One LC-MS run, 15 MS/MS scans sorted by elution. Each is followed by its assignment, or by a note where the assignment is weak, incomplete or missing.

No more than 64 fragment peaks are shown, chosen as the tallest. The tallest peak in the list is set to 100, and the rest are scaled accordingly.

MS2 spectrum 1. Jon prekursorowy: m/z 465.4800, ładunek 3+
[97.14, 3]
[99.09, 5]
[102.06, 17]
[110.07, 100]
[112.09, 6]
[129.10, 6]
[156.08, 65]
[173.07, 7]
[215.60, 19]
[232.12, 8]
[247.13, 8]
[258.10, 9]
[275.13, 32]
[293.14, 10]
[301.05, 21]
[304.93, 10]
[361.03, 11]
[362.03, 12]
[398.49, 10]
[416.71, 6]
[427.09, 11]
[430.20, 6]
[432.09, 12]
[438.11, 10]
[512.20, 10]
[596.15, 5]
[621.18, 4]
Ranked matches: unidentified

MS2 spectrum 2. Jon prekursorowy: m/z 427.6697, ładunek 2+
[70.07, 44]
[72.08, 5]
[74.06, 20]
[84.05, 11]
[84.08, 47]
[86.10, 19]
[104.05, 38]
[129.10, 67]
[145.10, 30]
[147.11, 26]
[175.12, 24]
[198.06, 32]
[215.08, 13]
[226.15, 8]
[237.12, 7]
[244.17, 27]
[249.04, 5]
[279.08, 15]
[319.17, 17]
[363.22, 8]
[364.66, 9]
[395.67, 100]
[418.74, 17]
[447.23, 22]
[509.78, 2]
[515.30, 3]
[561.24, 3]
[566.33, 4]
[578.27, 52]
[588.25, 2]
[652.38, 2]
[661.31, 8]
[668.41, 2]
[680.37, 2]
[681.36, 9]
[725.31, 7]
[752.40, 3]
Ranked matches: unknown

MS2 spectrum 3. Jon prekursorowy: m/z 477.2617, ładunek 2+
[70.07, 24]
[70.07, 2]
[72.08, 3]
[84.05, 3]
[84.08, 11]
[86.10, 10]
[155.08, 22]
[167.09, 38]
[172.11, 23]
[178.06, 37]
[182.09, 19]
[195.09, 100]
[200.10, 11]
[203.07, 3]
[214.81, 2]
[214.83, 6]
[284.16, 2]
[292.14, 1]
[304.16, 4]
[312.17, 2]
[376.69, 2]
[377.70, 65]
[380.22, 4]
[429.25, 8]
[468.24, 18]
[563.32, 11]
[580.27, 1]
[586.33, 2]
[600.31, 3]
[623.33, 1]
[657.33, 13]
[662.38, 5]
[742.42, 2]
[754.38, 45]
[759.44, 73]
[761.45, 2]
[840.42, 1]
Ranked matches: {"GHPVSTLSR": "50%", "something else": "50%"}
Assignments:
[70.07, 24] "immonium P"
[70.07, 2] "?"
[72.08, 3] "immonium V"
[84.05, 3] "?"
[84.08, 11] "?"
[86.10, 10] "immonium L/I"
[155.08, 22] "?"
[167.09, 38] "a2"
[172.11, 23] "?"
[178.06, 37] "?"
[182.09, 19] "?"
[195.09, 100] "b2"
[200.10, 11] "?"
[203.07, 3] "?"
[214.81, 2] "?"
[214.83, 6] "?"
[284.16, 2] "int. PVS"
[292.14, 1] "b3"
[304.16, 4] "?"
[312.17, 2] "?"
[376.69, 2] "?"
[377.70, 65] "?"
[380.22, 4] "y7(2+)"
[429.25, 8] "?"
[468.24, 18] "?"
[563.32, 11] "y5"
[580.27, 1] "?"
[586.33, 2] "?"
[600.31, 3] "?"
[623.33, 1] "?"
[657.33, 13] "?"
[662.38, 5] "y6"
[742.42, 2] "y7-17"
[754.38, 45] "?"
[759.44, 73] "y7"
[761.45, 2] "?"
[840.42, 1] "?"

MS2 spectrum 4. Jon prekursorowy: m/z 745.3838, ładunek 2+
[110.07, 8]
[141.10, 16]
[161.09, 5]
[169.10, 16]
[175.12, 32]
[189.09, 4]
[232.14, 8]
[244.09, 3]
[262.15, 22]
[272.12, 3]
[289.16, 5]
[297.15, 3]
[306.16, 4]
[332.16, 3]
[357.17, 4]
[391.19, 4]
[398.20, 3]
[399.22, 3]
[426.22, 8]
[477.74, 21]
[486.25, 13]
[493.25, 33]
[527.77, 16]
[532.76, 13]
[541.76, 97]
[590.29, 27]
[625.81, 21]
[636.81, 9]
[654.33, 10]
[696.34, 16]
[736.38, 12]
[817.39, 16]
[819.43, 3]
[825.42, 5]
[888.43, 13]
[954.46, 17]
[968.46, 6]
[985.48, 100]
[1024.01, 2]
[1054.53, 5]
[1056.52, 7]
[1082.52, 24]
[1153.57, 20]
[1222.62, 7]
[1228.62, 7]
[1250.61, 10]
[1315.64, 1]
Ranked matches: {"VTPTQSLRSEESR": "70%", "something else": "30%"}
Assignments:
[110.07, 8] "?"
[141.10, 16] "?"
[161.09, 5] "?"
[169.10, 16] "?"
[175.12, 32] "y1"
[189.09, 4] "?"
[232.14, 8] "?"
[244.09, 3] "?"
[262.15, 22] "y2"
[272.12, 3] "?"
[289.16, 5] "?"
[297.15, 3] "?"
[306.16, 4] "?"
[332.16, 3] "?"
[357.17, 4] "?"
[391.19, 4] "y3"
[398.20, 3] "?"
[399.22, 3] "?"
[426.22, 8] "?"
[477.74, 21] "?"
[486.25, 13] "?"
[493.25, 33] "?"
[527.77, 16] "?"
[532.76, 13] "?"
[541.76, 97] "?"
[590.29, 27] "?"
[625.81, 21] "?"
[636.81, 9] "y11-17(2+)"
[654.33, 10] "?"
[696.34, 16] "?"
[736.38, 12] "parent-18(2+)"
[817.39, 16] "?"
[819.43, 3] "?"
[825.42, 5] "?"
[888.43, 13] "?"
[954.46, 17] "?"
[968.46, 6] "?"
[985.48, 100] "?"
[1024.01, 2] "?"
[1054.53, 5] "?"
[1056.52, 7] "?"
[1082.52, 24] "?"
[1153.57, 20] "?"
[1222.62, 7] "?"
[1228.62, 7] "b11"
[1250.61, 10] "?"
[1315.64, 1] "b12"
Probably mixed in: TSTLRHEEQPAPAYEVHNR/3 at m/z 745.70, with b2 189.09, y2 289.16, y3 426.22, y5 654.33, y6 817.39, b7 825.42, y7 888.43, b8 954.46, y8 985.48, y9 1056.52, b9 1082.52, y10 1153.57, b11 1250.61

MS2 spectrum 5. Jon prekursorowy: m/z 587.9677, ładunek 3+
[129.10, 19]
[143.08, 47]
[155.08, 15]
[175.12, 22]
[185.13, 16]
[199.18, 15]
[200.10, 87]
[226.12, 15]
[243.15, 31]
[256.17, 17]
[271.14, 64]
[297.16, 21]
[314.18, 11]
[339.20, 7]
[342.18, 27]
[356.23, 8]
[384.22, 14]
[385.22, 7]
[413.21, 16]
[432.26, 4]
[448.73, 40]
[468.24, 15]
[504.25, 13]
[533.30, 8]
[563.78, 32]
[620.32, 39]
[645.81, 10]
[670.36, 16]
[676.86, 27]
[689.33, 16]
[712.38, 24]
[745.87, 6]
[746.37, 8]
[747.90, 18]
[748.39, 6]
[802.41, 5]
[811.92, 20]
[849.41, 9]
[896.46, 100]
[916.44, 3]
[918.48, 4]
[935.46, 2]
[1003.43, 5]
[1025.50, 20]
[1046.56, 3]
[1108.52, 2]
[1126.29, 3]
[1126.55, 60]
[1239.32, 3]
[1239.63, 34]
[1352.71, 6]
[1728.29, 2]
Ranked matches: {"SALLSPEEPPASHRDR": "90%"}
Intensity explained: 8%
Assignments:
[129.10, 19] "?"
[143.08, 47] "?"
[155.08, 15] "?"
[175.12, 22] "y1"
[185.13, 16] "?"
[199.18, 15] "?"
[200.10, 87] "?"
[226.12, 15] "?"
[243.15, 31] "?"
[256.17, 17] "?"
[271.14, 64] "?"
[297.16, 21] "?"
[314.18, 11] "?"
[339.20, 7] "?"
[342.18, 27] "?"
[356.23, 8] "?"
[384.22, 14] "?"
[385.22, 7] "?"
[413.21, 16] "?"
[432.26, 4] "?"
[448.73, 40] "?"
[468.24, 15] "y8(2+)"
[504.25, 13] "?"
[533.30, 8] "?"
[563.78, 32] "?"
[620.32, 39] "?"
[645.81, 10] "y11(2+)"
[670.36, 16] "?"
[676.86, 27] "?"
[689.33, 16] "y12(2+)"
[712.38, 24] "?"
[745.87, 6] "y13(2+)"
[746.37, 8] "y13(2+) iso1"
[747.90, 18] "?"
[748.39, 6] "?"
[802.41, 5] "y14(2+)"
[811.92, 20] "?"
[849.41, 9] "?"
[896.46, 100] "?"
[916.44, 3] "?"
[918.48, 4] "?"
[935.46, 2] "?"
[1003.43, 5] "?"
[1025.50, 20] "?"
[1046.56, 3] "?"
[1108.52, 2] "?"
[1126.29, 3] "?"
[1126.55, 60] "?"
[1239.32, 3] "?"
[1239.63, 34] "?"
[1352.71, 6] "?"
[1728.29, 2] "?"

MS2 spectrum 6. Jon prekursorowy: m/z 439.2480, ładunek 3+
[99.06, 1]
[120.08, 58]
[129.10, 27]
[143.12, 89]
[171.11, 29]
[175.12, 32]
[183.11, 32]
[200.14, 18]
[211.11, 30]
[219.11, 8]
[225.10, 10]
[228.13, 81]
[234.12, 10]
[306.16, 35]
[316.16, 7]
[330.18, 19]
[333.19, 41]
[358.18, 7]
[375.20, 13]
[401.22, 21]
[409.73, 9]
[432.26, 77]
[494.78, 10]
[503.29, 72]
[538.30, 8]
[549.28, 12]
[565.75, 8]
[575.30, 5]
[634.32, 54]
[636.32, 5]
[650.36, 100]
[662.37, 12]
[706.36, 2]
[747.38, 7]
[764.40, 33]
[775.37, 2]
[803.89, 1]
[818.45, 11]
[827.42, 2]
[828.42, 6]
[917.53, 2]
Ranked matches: no peptide assigned

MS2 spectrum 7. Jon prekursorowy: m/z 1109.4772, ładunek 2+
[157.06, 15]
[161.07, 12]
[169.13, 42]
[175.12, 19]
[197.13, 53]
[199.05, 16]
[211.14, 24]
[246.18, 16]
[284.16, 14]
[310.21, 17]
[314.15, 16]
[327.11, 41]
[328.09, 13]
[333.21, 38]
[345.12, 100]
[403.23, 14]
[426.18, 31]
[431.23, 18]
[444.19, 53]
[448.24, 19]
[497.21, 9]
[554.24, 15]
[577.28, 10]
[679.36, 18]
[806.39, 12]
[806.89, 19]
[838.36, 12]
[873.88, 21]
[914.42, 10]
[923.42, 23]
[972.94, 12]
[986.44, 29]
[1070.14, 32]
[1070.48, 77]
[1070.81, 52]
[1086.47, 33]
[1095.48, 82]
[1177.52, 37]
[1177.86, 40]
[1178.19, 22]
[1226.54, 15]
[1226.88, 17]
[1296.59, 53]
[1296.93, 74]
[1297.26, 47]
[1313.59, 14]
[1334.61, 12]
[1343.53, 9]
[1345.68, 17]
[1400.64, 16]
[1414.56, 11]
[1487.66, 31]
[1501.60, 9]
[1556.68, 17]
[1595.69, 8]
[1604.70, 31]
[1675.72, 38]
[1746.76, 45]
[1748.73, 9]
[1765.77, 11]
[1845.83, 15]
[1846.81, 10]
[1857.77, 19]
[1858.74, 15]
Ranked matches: not identified

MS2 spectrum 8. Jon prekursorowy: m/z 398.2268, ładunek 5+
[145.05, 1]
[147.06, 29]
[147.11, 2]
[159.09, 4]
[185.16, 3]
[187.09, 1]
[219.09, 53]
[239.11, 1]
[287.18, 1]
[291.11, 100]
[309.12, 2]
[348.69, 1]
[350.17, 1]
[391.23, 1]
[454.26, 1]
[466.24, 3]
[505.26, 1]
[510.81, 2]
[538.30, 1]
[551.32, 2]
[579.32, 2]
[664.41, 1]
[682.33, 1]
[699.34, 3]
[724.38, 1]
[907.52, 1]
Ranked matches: unassigned

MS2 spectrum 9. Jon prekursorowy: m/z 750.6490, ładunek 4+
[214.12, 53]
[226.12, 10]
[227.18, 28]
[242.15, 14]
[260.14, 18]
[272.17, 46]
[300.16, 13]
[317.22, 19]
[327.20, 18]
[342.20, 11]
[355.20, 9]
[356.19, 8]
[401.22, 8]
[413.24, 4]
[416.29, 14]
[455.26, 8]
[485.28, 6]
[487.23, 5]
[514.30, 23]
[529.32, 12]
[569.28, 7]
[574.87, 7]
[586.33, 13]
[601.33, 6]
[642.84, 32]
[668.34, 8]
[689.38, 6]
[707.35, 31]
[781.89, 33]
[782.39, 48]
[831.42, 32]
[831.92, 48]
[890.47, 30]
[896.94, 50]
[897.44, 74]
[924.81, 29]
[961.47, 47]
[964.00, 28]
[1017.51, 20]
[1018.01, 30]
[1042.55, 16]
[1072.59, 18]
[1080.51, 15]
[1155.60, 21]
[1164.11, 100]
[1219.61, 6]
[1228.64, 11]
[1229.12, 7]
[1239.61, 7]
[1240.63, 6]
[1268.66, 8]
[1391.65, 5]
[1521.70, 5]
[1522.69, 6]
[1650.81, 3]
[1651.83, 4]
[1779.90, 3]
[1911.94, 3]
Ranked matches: {"LIDAMKPFGVFEDEEELNHRLVVLGK selected as M+1": "90%"}
Intensity explained: 29%
Assignments:
[214.12, 53] "?"
[226.12, 10] "?"
[227.18, 28] "b2"
[242.15, 14] "?"
[260.14, 18] "?"
[272.17, 46] "?"
[300.16, 13] "int. IDA"
[317.22, 19] "y3"
[327.20, 18] "?"
[342.20, 11] "b3"
[355.20, 9] "?"
[356.19, 8] "?"
[401.22, 8] "int. PFGV"
[413.24, 4] "b4"
[416.29, 14] "y4"
[455.26, 8] "?"
[485.28, 6] "?"
[487.23, 5] "?"
[514.30, 23] "?"
[529.32, 12] "?"
[569.28, 7] "?"
[574.87, 7] "y10(2+)"
[586.33, 13] "?"
[601.33, 6] "b11-18(2+)"
[642.84, 32] "?"
[668.34, 8] "?"
[689.38, 6] "?"
[707.35, 31] "?"
[781.89, 33] "?"
[782.39, 48] "?"
[831.42, 32] "?"
[831.92, 48] "?"
[890.47, 30] "y15(2+)"
[896.94, 50] "?"
[897.44, 74] "?"
[924.81, 29] "y24(3+)"
[961.47, 47] "?"
[964.00, 28] "y16(2+)"
[1017.51, 20] "?"
[1018.01, 30] "?"
[1042.55, 16] "?"
[1072.59, 18] "b10"
[1080.51, 15] "?"
[1155.60, 21] "y20-17(2+)"
[1164.11, 100] "y20(2+)"
[1219.61, 6] "?"
[1228.64, 11] "?"
[1229.12, 7] "?"
[1239.61, 7] "?"
[1240.63, 6] "?"
[1268.66, 8] "?"
[1391.65, 5] "?"
[1521.70, 5] "?"
[1522.69, 6] "?"
[1650.81, 3] "?"
[1651.83, 4] "?"
[1779.90, 3] "?"
[1911.94, 3] "?"

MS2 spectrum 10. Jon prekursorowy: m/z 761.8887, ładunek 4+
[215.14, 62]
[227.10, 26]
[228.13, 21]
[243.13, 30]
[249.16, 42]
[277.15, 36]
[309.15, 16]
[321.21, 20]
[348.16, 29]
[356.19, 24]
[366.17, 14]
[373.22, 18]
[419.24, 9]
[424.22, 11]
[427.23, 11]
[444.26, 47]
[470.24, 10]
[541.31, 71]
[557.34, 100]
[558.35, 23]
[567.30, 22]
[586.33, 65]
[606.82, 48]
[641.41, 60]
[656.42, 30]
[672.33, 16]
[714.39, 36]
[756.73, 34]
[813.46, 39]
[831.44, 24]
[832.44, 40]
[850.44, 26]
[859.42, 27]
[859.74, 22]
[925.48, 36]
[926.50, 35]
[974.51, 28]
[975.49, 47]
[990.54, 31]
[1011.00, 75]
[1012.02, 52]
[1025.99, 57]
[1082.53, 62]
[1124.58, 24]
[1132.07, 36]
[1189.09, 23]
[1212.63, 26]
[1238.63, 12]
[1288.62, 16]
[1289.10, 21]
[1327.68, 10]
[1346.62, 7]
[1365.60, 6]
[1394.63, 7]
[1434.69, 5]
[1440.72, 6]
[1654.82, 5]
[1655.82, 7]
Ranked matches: unknown

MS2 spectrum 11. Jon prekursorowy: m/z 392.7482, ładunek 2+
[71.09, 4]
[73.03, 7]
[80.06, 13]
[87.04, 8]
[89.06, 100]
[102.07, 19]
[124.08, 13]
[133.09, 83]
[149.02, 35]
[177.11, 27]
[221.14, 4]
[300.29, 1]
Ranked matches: unknown

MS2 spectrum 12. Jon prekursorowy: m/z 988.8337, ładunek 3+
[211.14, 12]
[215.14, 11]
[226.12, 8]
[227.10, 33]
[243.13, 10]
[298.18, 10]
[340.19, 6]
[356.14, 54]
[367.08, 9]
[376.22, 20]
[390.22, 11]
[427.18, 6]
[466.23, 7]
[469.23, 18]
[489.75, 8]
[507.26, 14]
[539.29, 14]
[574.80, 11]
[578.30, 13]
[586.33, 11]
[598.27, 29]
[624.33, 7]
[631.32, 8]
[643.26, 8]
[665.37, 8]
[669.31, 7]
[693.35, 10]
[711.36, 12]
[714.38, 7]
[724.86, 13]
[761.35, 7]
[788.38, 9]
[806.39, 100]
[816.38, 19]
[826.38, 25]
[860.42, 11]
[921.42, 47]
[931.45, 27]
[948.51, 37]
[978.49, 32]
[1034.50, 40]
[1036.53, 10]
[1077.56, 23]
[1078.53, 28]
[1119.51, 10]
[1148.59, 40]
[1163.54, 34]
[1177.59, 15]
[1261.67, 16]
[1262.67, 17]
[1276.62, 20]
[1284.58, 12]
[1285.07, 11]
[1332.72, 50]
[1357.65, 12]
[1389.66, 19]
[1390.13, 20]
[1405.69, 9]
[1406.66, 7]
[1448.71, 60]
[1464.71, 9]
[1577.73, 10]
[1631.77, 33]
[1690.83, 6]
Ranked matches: no peptide assigned
Several fragments fit a peptide of similar m/z: IGYNPDTVAFVPISGWNGDNMLEPSANM[Oxidation]PWFKGWK/4 at m/z 989.47, with y3 390.22, b7 761.35, b8 860.42, b9 931.45, y7 948.51, b11 1177.59, y12 1464.71

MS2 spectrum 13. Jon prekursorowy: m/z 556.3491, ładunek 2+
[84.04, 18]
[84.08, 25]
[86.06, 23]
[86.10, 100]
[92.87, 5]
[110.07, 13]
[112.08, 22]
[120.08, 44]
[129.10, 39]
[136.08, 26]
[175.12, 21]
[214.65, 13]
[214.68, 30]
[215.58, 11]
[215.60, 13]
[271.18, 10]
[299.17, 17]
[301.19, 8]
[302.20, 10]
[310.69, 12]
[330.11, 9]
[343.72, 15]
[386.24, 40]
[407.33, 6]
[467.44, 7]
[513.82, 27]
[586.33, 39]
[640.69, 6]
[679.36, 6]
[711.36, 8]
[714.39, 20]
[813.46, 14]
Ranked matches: no peptide assigned

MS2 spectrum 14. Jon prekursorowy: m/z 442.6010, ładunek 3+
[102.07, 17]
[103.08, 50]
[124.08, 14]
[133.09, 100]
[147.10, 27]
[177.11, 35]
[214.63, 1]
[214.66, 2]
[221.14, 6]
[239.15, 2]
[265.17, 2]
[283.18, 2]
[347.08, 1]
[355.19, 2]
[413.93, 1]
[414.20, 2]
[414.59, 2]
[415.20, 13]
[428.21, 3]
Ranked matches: unassigned

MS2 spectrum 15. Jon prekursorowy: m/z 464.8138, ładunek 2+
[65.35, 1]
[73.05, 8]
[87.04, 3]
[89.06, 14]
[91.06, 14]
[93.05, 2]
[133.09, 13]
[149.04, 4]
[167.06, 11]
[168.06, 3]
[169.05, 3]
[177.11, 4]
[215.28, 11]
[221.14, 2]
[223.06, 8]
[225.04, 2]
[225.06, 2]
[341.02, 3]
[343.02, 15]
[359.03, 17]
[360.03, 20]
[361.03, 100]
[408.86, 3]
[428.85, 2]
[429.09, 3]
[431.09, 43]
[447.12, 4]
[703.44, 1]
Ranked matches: no reliable match

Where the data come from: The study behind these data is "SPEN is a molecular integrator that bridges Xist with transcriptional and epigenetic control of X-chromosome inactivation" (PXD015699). Biological source: Mus musculus. Recorded for this sample: material: nuclear extract; extract: GFP-trap immunoprecipitate. The digesting enzyme was trypsin. Instrument and fragmentation method: Q Exactive HF-X, HCD.